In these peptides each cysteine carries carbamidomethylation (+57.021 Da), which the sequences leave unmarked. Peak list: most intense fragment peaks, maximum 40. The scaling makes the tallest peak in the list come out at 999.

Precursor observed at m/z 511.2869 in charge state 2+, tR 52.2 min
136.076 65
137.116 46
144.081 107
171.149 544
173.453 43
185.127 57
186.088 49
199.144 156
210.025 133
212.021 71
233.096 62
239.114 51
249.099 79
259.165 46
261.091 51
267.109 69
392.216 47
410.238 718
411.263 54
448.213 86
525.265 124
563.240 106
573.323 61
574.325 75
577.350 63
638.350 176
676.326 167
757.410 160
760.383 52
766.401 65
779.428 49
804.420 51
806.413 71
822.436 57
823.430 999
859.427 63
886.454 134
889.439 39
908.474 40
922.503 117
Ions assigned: 185.127 y1, 410.238 y3, 525.265 y4, 638.350 y5, 766.401 y6, 823.430 y7, 922.503 y8, 199.144 b2, 171.149 a2, 186.088 int. GQ
Possible sequences:
* VVGQLDPQR(+10.01)	near certain, 99%
PTMs: a heavy SILAC label on R9
Precursor mass error: +0.1 ppm
Share of listed intensity explained: 58%
Bonds covered: 7 of 8
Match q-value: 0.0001
Protein: Glutaminyl-peptide cyclotransferase-like protein (QPCTL, Q9NXS2)
Species: Homo sapiens
Neutral mass: 1020.559 Da

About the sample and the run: In terms of species, the sample is from Homo sapiens. Sample conditions: strain: HEK293T; material: cells; extract: FLAG pull-down of PP7-tagged RNA. The sample was digested using trypsin. Spectra were acquired by HCD fragmentation; the instrument was Orbitrap Fusion.